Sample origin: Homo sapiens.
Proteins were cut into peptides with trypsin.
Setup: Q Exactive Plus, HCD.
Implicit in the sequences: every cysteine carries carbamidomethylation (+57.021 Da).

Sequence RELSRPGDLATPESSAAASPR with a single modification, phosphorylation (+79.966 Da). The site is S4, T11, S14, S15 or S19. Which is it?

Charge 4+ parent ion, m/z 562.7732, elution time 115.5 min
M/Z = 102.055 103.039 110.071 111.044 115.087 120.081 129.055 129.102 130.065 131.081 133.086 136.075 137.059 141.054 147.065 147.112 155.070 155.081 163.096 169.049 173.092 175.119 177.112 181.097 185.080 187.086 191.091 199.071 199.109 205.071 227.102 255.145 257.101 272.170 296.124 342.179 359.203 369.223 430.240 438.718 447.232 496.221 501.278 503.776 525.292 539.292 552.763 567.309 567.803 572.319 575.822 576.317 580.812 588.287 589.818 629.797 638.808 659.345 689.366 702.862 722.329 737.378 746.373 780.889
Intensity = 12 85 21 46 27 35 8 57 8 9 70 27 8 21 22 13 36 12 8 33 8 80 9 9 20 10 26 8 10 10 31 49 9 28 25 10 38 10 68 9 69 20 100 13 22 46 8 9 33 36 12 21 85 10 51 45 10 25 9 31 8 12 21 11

Placement on S4 fits b8 2+ at 496.221, b9 2+ at 552.763 and b5 at 722.329; placement on T11 does not. Localization to S4 is in line with b8 2+ at 496.221, b11 2+ at 638.808 and b5 at 722.329; localization to S14 is not. Localization to S4 is in line with b8 2+ at 496.221, b11 2+ at 638.808 and y7 at 659.345; localization to S15 is not. Site: S4. Peptide: RELS(ph)RPGDLATPESSAAASPR.

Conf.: 99%
Fragment assignments:
- 501.278: y5
- 175.119: y1
- 447.232: b8-H3PO4 2+
- 430.240: y4
- 589.818: b11-H3PO4 2+
- 255.145: y2-NH3
- 539.292: b10-H3PO4 2+
- 629.797: b11-H2O 2+
- 359.203: y3
- 572.319: y6
- 227.102: internal PE
- 702.862: b13-H3PO4 2+
- 272.170: y2
- 659.345: y7
- 746.373: y8
- 496.221: b8 2+
- 503.776: b9-H3PO4 2+
- 102.055: immonium E
- 155.081: internal PG
- 588.287: b10 2+
- 199.109: internal TP
- 638.808: b11 2+
- 342.179: y3-NH3
- 181.097: internal TP-H2O
- 722.329: b5
- 173.092: internal AT
- 552.763: b9 2+